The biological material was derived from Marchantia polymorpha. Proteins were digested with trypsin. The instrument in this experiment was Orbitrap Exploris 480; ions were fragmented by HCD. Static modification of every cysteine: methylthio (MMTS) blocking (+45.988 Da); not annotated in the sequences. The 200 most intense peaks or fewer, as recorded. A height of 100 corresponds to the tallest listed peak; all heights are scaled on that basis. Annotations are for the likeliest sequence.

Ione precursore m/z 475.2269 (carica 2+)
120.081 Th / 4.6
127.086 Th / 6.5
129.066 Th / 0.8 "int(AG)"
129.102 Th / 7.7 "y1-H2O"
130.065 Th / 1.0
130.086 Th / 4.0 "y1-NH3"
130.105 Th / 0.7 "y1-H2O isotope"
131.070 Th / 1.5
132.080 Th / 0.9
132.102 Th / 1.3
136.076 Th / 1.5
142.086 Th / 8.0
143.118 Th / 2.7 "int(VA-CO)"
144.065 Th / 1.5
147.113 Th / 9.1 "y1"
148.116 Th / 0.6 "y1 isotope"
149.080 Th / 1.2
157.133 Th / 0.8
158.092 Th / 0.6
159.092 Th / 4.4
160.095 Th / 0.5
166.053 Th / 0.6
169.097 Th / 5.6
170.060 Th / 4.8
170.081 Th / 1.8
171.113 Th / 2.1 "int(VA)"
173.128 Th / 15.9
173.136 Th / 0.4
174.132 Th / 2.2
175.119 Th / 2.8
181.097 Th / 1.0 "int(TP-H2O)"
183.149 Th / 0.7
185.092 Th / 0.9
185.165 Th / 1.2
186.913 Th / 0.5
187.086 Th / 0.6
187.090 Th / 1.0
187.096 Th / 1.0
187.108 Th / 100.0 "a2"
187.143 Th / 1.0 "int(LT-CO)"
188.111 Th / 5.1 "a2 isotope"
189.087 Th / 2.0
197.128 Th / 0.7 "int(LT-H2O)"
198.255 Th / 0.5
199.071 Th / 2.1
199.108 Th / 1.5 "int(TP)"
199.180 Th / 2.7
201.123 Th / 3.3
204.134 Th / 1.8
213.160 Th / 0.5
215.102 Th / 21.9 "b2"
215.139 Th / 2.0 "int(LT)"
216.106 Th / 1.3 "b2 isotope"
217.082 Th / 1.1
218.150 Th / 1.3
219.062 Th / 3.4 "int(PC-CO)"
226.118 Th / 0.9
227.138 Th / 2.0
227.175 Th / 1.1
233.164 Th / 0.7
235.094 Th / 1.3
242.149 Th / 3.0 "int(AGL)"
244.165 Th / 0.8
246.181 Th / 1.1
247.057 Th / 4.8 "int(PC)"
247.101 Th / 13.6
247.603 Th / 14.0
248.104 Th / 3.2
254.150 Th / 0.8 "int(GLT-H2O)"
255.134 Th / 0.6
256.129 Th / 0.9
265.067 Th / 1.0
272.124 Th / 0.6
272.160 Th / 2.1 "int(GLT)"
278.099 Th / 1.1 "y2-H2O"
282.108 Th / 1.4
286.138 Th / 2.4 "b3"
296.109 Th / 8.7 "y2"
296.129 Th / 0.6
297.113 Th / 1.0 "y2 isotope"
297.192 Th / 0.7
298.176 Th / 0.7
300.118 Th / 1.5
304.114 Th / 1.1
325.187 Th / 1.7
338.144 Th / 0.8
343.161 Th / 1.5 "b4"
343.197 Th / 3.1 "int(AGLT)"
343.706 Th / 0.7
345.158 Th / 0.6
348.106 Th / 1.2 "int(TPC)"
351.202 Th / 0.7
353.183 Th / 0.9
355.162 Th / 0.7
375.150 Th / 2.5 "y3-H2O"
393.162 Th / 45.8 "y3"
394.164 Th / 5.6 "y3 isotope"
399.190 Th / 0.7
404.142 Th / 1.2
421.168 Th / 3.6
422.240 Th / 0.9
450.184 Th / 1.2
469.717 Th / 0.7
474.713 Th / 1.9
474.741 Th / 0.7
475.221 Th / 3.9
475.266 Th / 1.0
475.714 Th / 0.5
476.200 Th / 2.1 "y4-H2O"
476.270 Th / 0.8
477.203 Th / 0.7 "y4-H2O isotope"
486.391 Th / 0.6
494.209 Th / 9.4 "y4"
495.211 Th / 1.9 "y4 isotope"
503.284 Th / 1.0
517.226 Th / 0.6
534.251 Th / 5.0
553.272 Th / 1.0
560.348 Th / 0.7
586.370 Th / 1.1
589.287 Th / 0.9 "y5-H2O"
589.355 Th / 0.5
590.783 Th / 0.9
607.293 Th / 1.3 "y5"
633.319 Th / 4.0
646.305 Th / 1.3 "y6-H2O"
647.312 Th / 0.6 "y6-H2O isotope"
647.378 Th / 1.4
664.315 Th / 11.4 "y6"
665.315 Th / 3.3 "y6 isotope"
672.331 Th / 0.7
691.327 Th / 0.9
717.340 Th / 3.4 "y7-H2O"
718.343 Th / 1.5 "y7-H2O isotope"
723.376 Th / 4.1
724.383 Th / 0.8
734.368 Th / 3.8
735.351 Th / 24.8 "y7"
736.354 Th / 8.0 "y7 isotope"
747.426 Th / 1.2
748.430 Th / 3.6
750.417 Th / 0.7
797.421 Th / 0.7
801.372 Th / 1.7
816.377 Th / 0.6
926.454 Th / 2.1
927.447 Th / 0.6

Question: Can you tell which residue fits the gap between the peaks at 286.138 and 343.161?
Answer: The difference is 57.023, which corresponds to glycine (G), residue mass 57.021.

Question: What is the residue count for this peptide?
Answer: Residues: 9.

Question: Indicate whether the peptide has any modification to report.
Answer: No modification to report.

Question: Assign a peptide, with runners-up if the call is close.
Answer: {"DVAGLTPCK": 0.99}

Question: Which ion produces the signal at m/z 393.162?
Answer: For m/z 393.162, the assignment is y3: the last 3 residues (PCK), charge 1+.